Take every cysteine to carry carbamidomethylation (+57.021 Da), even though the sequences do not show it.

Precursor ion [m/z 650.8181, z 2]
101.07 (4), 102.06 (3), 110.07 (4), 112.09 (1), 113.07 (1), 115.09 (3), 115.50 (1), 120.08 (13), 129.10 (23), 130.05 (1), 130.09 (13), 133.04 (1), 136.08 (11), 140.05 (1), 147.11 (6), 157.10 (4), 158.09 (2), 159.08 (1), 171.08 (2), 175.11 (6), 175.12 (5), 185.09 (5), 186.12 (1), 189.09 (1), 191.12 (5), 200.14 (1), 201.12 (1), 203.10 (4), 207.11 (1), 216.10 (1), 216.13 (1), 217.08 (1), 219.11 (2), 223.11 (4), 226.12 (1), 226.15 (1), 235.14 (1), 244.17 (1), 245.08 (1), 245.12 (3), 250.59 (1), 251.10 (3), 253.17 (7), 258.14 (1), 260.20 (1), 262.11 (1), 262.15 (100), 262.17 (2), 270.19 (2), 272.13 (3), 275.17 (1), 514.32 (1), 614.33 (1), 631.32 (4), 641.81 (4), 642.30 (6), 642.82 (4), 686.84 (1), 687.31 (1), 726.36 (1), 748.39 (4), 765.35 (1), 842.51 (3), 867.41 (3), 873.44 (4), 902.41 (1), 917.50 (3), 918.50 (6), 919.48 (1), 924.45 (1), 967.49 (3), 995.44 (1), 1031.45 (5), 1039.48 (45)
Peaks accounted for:
y1 175.12
y2 262.15
y5 687.31
y7 902.41
y8 1031.45
b2 270.19
b5 614.33
b7 924.45
b8 1039.48
y1-NH3 158.09
y2-NH3 245.12
b2-NH3 253.17
precursor-H2O²⁺ 641.81
precursor-NH3²⁺ 642.30
int NT 216.10
Imm-E 102.06
Imm-R-NH3 112.09
Imm-F 120.08
Imm-Y 136.08
Candidate peptides: {"LRENTFYDSR": "secure, 99%"}
Formula: C56H85N17O19; Monoisotopic mass: 1299.6208 Da; Error: +0.7 ppm; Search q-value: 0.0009; From protein: Clathrin heavy chain (NEMVEDRAFT_v1g163153, A7RVC0); Observed mass: 1299.622 Da

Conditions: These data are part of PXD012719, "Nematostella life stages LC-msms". Sample species: Nematostella vectensis. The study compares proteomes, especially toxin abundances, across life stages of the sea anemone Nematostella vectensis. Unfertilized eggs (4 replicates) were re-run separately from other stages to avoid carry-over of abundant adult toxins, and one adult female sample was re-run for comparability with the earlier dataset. Proteins were proteolysed with trypsin. The peptide ions were fragmented by HCD; the mass spectrometer was Q Exactive.